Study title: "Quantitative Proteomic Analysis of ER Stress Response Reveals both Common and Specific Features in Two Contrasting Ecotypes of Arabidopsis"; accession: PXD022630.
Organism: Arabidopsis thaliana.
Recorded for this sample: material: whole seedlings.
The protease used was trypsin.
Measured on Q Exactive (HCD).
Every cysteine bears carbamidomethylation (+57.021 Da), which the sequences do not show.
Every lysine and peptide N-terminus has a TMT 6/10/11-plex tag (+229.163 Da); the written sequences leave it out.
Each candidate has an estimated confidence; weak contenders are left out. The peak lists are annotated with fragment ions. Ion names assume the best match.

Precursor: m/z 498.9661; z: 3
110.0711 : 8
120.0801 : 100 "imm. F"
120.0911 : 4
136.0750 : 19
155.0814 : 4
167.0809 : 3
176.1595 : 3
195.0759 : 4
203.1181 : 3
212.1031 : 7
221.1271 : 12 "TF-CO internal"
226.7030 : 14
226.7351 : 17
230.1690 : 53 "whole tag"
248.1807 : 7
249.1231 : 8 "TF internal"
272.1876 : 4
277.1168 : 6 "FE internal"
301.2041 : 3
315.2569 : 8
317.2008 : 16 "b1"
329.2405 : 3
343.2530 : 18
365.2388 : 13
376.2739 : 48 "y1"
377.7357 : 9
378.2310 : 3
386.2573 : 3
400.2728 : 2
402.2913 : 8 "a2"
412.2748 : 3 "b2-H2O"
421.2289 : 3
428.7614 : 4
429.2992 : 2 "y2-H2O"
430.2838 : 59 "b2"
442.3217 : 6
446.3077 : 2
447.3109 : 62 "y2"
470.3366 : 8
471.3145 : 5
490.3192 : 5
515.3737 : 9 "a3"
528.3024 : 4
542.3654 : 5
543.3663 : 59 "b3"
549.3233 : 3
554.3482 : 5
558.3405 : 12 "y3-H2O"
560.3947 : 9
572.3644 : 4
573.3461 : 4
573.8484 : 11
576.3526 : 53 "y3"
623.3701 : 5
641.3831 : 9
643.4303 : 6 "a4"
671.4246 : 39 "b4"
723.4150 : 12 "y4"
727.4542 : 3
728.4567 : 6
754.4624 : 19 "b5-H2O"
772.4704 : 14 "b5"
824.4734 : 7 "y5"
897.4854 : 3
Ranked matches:
* SLLQTFEAK (prob. 99%)
Calculated monoisotopic mass: 1493.8859 Da | Intensity explained: 70% | Bonds covered: 8 of 8 | Observed mass: 1493.876 Da | Order taken from the database: none